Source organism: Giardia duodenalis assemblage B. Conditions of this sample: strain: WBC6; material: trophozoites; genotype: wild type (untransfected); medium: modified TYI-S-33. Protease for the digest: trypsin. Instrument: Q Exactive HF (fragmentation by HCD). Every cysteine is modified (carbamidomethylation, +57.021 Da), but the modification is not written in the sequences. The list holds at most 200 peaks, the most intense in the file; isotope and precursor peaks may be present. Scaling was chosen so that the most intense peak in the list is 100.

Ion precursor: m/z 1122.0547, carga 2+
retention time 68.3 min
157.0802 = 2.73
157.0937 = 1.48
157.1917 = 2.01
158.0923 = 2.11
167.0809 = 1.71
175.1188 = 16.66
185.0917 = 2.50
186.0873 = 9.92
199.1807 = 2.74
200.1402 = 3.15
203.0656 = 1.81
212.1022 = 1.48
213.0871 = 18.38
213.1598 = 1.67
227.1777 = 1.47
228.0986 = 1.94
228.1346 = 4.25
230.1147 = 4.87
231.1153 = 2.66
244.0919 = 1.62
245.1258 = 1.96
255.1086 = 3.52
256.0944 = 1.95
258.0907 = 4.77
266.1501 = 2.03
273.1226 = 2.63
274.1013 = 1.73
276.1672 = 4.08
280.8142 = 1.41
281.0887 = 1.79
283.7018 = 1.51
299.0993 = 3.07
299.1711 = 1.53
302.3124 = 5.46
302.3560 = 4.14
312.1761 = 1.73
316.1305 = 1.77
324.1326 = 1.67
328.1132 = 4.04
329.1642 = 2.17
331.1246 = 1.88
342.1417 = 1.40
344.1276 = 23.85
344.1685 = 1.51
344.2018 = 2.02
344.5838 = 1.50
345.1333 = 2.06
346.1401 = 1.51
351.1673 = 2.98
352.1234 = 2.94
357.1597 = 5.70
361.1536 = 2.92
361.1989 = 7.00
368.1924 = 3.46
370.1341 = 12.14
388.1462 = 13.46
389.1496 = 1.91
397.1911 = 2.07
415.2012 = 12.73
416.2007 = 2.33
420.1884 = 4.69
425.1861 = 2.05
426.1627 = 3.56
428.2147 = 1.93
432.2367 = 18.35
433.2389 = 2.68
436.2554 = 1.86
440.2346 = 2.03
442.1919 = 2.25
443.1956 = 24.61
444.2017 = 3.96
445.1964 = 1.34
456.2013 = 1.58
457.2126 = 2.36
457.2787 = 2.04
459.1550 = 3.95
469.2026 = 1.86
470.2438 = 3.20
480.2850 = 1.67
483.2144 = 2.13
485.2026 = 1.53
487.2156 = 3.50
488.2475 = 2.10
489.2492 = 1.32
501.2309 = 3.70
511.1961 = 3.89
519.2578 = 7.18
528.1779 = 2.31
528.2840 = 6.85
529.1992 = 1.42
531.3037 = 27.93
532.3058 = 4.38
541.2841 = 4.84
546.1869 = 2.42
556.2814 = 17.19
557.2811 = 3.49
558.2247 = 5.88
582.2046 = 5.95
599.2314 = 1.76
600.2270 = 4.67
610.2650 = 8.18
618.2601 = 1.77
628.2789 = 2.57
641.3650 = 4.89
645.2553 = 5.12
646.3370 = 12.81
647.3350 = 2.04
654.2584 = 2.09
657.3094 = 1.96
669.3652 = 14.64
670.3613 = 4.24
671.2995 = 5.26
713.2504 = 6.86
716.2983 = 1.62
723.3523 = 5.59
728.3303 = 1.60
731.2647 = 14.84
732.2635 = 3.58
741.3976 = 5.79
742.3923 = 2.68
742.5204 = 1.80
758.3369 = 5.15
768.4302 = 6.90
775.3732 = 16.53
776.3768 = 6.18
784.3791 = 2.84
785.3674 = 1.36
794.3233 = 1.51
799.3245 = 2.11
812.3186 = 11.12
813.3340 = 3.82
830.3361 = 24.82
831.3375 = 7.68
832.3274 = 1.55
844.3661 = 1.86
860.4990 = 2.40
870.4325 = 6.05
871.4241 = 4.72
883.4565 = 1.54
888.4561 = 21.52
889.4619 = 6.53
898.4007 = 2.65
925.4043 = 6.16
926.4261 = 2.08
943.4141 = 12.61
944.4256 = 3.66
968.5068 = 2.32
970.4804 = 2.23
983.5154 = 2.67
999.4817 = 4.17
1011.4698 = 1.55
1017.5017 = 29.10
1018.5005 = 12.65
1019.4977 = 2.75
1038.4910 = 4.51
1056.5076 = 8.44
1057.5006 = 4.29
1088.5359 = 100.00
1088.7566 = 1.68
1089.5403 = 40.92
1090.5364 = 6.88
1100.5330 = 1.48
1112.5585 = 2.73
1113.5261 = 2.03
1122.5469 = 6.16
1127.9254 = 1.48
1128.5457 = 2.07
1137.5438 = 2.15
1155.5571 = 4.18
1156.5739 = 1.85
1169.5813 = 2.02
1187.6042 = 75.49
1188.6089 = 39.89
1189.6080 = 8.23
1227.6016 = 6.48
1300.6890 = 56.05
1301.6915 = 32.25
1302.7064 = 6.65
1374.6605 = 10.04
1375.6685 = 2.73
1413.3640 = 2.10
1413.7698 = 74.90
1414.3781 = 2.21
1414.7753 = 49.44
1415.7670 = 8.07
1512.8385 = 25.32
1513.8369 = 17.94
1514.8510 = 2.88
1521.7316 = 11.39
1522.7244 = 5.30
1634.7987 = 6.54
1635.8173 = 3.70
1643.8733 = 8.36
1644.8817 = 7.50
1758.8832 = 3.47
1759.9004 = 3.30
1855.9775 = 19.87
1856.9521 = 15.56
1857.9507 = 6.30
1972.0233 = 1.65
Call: GGASDPDMVLLVAEIEDVAWR - 0.99
PTMs: none
Theoretical neutral mass: 2242.0940 Da
Mass error: +0.4 ppm
Bonds covered: 18 of 20
Measured neutral mass: 2242.095 Da
Order not shown by the fragments: G1-A3
Matched peaks: y(9) 1088.54, y(10) 1187.60, y(12) 1413.77, y(11) 1300.69, y(12) iso1 1414.78, y(9) iso1 1089.54, y(10) iso1 1188.61, y(11) iso1 1301.69, y(8) 1017.50, y(4) 531.30, y(13) 1512.84, b(9) 830.34, internal PDMV 443.20, internal PDM 344.13, y(7) 888.46, y(16) 1855.98, internal DP 213.09, y(3) 432.24, y(13) iso1 1513.84, internal PDMVL 556.28, y(1) 175.12, y(6) 775.37, b(8) 731.26, internal PDMVLL 669.37, b(5) 388.15, y(5) 646.34, y(8) iso1 1018.50, b(10) 943.41, b(5)-H2O 370.13, b(9)-H2O 812.32, b(3) 186.09, b(11) 1056.51, y(14) 1643.87, y(10) iso2 1189.61, y(12) iso2 1415.77, b(9) iso1 831.34, y(14) iso1 1644.88, y(2) 361.20, y(9) iso2 1090.54, b(8)-H2O 713.25, y(7) iso1 889.46, y(6) iso1 776.38, b(10)-H2O 925.40, y(6)-NH3 758.34, y(7)-NH3 871.42, b(7) 600.23, b(11)-H2O 1038.49, y(4) iso1 532.31, b(12) 1155.56, y(8)-H2O 999.48, internal DPD 328.11, internal PDMV iso1 444.20, internal DPDM 459.16, b(10) iso1 944.43, b(8) iso1 732.26, b(4)-H2O 255.11, internal PDMVL iso1 557.28, y(13) iso2 1514.85, y(8) iso2 1019.50, internal LL-CO 199.18, y(3) iso1 433.24, internal MV 231.12, b(4) 273.12, internal DP-CO 185.09, a(3) 158.09, y(5) iso1 647.34, precursor-NH3++ 1113.53, internal MVL 344.20, y(10)-H2O 1169.58, a(4) 245.13, internal ASD-H2O 256.09, b(5) iso1 389.15, internal GASD 331.12, internal SD 203.07, internal ASD 274.10, internal VL 213.16, b(6) 485.20, y(2)-NH3 344.17, internal DMV 346.14, internal LL 227.18